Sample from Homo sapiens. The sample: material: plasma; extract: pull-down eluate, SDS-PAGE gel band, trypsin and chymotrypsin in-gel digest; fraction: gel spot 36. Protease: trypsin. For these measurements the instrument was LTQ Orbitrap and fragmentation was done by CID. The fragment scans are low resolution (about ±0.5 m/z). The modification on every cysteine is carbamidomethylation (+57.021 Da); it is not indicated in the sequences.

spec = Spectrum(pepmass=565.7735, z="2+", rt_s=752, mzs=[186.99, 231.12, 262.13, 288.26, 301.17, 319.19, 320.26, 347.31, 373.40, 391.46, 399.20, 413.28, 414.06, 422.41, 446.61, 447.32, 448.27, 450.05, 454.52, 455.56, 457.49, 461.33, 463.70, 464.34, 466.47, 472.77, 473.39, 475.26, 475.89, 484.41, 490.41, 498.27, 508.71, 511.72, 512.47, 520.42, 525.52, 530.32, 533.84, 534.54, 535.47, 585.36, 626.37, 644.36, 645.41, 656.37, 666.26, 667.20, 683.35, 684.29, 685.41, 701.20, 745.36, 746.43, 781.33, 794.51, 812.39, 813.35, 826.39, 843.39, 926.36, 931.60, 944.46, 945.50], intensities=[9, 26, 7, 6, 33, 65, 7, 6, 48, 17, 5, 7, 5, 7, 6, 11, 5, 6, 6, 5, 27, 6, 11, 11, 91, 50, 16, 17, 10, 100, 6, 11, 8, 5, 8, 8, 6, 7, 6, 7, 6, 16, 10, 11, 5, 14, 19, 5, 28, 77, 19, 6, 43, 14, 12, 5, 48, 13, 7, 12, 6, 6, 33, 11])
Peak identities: b2 (186.99), b3 (288.26), y2-H2O (301.17), y2 (319.19), y3 (447.32), y7-H2O++ (463.70), y7++ (472.77), b8++ (475.26), b5 (585.36), b6-H2O (666.26), b6-H2O 13C (667.20), y5 (683.35), b6 (684.29), b6 13C (685.41), b7-H2O (794.51), b7 (812.39), b7 13C (813.35), y6-NH3 (826.39), y6 (843.39), y7-H2O (926.36), b8-H2O (931.60), y7 (944.46), y7 13C (945.50)
Possible identities:
  SVTCHVKHY (prob. 0.99)
Modified residues: only the fixed ones
Calculated monoisotopic mass: 1129.5339 Da
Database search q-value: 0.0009
Observed mass: 1129.532 Da
Cleavage: one end was not made by the enzyme